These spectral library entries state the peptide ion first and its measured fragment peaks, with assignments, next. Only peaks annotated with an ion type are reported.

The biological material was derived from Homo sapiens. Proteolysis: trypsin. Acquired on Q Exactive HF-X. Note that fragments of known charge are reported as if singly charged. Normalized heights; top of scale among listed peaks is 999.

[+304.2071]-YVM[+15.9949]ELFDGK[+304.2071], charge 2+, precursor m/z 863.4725
120.081[59] <imm F>
136.076[51] <imm Y>
305.214[467] <cleaved tag>
440.283[490] <a1>
451.321[581] <y1>
468.279[946] <b1>
508.342[999] <y2>
539.352[396] <a2>
567.347[533] <b2>
623.369[301] <y3>
650.385[156] <b3-CH4SO>
770.438[344] <y4>
779.427[459] <b4-CH4SO>
843.426[130] <b4>
883.521[184] <y5>
892.512[289] <b5-CH4SO>
956.510[98] <b5>
994.554[66] <y6-H2O>
1012.565[135] <y6>
1039.582[108] <b6-CH4SO>
1095.603[238] <y7-CH4SO>
1154.607[385] <b7-CH4SO>
1194.671[122] <y8-CH4SO>
1218.605[90] <b7>
Match confidence: 0.99

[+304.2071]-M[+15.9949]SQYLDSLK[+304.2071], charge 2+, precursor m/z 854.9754
136.076[105] <imm Y>
305.214[438] <cleaved tag>
451.321[970] <y1>
452.251[227] <b1>
475.285[143] <b2-CH4SO>
539.284[82] <b2>
564.405[265] <y2>
603.344[353] <b3-CH4SO>
651.437[999] <y3>
667.342[180] <b3>
766.407[456] <b4-CH4SO>
766.465[468] <y4>
830.406[192] <b4>
879.492[321] <b5-CH4SO>
879.550[329] <y5>
943.489[101] <b5>
994.519[940] <b6-CH4SO>
1042.613[295] <y6>
1058.517[194] <b6>
1081.551[295] <b7-CH4SO>
1145.548[97] <b7>
1153.646[87] <y7-NH3>
1170.671[143] <y7>
1194.636[153] <b8-CH4SO>
1257.704[202] <y8>
Match confidence: 0.99